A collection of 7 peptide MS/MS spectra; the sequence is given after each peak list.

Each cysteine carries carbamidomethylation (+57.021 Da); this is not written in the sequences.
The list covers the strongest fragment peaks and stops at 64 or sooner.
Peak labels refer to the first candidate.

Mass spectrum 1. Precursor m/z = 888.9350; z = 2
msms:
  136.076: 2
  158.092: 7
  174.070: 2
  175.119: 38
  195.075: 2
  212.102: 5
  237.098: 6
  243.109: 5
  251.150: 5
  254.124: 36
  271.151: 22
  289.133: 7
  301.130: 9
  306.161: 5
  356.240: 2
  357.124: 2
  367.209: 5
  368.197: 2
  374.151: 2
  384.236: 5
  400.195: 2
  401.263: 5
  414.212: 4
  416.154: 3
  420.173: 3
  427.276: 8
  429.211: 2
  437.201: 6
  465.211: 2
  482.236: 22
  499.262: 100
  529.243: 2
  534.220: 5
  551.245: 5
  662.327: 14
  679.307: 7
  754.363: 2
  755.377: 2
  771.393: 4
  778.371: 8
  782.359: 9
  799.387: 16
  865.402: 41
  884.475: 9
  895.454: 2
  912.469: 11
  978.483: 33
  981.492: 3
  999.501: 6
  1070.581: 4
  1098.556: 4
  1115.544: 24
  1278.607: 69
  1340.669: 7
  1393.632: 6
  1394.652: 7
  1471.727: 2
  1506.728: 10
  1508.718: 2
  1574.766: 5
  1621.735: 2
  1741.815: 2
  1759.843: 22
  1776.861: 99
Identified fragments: 175.119 y1, 306.161 y2, 437.201 y3, 551.245 y4, 679.307 y5, 778.371 y6, 865.402 y7, 978.483 y8, 1115.544 y9, 1278.607 y10, 1393.632 y11, 1506.728 y12, 271.151 b2, 384.236 b3, 499.262 b4, 662.327 b5, 799.387 b6, 912.469 b7, 999.501 b8, 1340.669 b11, 1471.727 b12, 158.092 y1-NH3, 289.133 y2-NH3, 420.173 y3-NH3, 534.220 y4-NH3, 254.124 b2-NH3, 367.209 b3-NH3, 482.236 b4-NH3, 782.359 b6-NH3, 981.492 b8-H2O, 356.240 a3, 771.393 a6, 884.475 a7, 1776.861 prec, 243.109 QN internal, 251.150 HI internal, 301.130 YH internal, 374.151 QNM internal, 414.212 YHI internal, 416.154 DYH internal, 429.211 SVQN internal, 529.243 LDYH internal, 136.076 imm. Y
Proposed sequence: NRLDYHISVQNMMR (prob. 99%)

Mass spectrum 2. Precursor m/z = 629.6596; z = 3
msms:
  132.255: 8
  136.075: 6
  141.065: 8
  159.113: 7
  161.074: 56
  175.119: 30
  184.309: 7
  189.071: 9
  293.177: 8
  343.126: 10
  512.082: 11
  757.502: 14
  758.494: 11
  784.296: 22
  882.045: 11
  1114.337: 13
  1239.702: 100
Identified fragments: 175.119 y1, 757.502 y6, 1239.702 y10, 189.071 b2, 161.074 a2
Proposed sequence: GMGDSTVPEQQKVELLR (prob. 90%)

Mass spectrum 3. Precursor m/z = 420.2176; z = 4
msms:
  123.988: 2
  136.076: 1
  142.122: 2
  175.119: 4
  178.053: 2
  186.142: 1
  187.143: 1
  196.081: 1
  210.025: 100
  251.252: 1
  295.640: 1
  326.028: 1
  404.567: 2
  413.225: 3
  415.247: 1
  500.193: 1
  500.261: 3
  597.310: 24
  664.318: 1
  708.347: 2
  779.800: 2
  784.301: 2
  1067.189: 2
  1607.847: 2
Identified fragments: 175.119 y1, 413.225 y3, 500.261 y4, 597.310 y5, 708.347 b6-H2O, 187.143 a2, 500.193 TNHM[+15.9949] internal
Proposed sequence: LTNHM[+15.9949]INLQPSHTR (prob. 90%)

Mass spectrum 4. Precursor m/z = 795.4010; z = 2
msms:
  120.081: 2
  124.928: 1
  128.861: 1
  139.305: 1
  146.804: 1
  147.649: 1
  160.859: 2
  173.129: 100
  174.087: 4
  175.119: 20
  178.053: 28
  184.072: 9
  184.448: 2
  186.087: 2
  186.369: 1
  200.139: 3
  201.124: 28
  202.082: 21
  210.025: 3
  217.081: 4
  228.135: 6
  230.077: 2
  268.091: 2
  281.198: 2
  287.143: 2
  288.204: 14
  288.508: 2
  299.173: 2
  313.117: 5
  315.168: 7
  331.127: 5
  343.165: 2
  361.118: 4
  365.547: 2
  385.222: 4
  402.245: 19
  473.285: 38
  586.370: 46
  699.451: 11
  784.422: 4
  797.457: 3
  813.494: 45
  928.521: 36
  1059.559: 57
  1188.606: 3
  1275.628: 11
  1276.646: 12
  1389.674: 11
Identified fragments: 175.119 y1, 288.204 y2, 402.245 y3, 473.285 y4, 586.370 y5, 699.451 y6, 813.494 y7, 928.521 y8, 1059.559 y9, 1188.606 y10, 1275.628 y11, 1389.674 y12, 201.124 b2, 315.168 b3, 385.222 y3-NH3, 173.129 a2, 174.087 NS-CO internal, 184.072 NS-H2O internal, 186.087 AN internal, 200.139 LN-CO internal, 202.082 NS internal, 217.081 SE internal, 228.135 LN internal, 230.077 DN internal, 299.173 LAN internal, 331.127 NSE internal, 361.118 MDN internal
Proposed sequence: SLNSEMDNILANLR (prob. 99%)

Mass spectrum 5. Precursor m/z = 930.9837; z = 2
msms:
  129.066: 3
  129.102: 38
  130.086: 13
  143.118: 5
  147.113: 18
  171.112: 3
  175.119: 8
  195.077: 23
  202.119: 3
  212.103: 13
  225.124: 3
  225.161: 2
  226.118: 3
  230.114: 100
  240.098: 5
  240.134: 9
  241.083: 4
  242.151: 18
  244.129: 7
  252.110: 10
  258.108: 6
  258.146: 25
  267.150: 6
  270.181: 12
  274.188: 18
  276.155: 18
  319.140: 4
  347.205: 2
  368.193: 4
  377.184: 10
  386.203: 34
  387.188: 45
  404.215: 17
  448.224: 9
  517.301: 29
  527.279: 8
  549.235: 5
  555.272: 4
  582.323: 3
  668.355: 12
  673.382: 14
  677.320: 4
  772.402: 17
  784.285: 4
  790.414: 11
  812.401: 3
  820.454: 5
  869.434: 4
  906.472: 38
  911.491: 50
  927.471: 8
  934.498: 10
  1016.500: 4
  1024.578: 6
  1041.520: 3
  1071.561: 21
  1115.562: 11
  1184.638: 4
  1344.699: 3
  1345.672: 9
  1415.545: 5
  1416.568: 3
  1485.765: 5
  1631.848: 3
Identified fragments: 147.113 y1, 276.155 y2, 404.215 y3, 517.301 y4, 673.382 y6, 820.454 y7, 934.498 y8, 1071.561 y9, 1184.638 y10, 1631.848 y14, 230.114 b2, 377.184 b3, 549.235 b5, 677.320 b6, 790.414 b7, 927.471 b8, 1041.520 b9, 129.102 y1-H2O, 130.086 y1-NH3, 258.146 y2-H2O, 386.203 y3-H2O, 387.188 y3-NH3, 527.279 y9-H2O²⁺, 212.103 b2-H2O, 772.402 b7-H2O, 202.119 a2, 240.098 QE-H2O internal, 242.151 IQ internal, 244.129 DK internal, 252.110 HN internal, 258.108 QE internal, 270.181 GVI internal, 319.140 NFG internal
Proposed sequence: TQFGDKIHNFGVIQEK (prob. 99%)

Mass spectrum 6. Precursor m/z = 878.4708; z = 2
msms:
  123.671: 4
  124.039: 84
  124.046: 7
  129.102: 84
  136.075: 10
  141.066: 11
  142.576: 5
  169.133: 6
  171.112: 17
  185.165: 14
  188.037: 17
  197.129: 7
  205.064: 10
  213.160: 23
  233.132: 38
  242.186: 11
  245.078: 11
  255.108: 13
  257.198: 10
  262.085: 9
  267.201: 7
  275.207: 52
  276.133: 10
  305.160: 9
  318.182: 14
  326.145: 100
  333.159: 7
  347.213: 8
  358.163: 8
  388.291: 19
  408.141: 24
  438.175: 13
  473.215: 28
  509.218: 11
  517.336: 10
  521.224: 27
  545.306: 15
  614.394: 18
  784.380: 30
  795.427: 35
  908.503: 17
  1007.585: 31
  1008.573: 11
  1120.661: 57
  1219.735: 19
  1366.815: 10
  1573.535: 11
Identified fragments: 275.207 y2, 388.291 y3, 517.336 y4, 795.427 y6, 908.503 y7, 1007.585 y8, 1120.661 y9, 1219.735 y10, 1366.815 y11, 205.064 b2, 262.085 b3, 129.102 y1-H2O, 257.198 y2-H2O, 141.066 b2-CH4SO, 255.108 b4-CH4SO, 326.145 b5-CH4SO, 473.215 b6-CH4SO, 276.133 GAF internal, 318.182 AFV internal, 333.159 GGAF internal, 358.163 DEI internal, 408.141 YDE internal, 521.224 LYDE internal, 136.075 imm. Y
Proposed sequence: GM[+15.9949]GGAFVLVLYDEIKK (prob. 99%)

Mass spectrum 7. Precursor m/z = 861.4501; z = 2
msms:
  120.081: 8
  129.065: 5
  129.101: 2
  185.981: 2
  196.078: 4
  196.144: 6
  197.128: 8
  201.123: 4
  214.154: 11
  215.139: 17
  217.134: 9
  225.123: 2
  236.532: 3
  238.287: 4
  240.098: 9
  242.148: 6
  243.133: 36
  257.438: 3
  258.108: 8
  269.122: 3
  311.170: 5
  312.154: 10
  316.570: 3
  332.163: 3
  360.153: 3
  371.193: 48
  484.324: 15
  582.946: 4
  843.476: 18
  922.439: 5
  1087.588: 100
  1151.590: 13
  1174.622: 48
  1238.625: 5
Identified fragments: 1151.590 y9, 1238.625 y10, 243.133 b2, 371.193 b3, 484.324 y4-CH4SO, 843.476 y7-CH4SO, 1087.588 y9-CH4SO, 1174.622 y10-CH4SO, 225.123 b2-H2O, 215.139 a2, 332.163 SPF internal, 360.153 PFD internal, 120.081 imm. F
Proposed sequence: LEQISPFPFDLIM[+15.9949]R (prob. 90%)

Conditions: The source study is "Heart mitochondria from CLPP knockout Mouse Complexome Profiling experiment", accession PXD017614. Sampled organism(s): Mus musculus. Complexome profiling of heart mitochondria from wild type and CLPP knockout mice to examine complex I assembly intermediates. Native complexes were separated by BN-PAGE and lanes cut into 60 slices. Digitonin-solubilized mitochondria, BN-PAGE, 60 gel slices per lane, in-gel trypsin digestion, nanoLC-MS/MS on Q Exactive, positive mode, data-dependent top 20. Digestion enzyme: trypsin. Analysis was carried out on Q Exactive. Note that fragments of known charge are reported as if singly charged.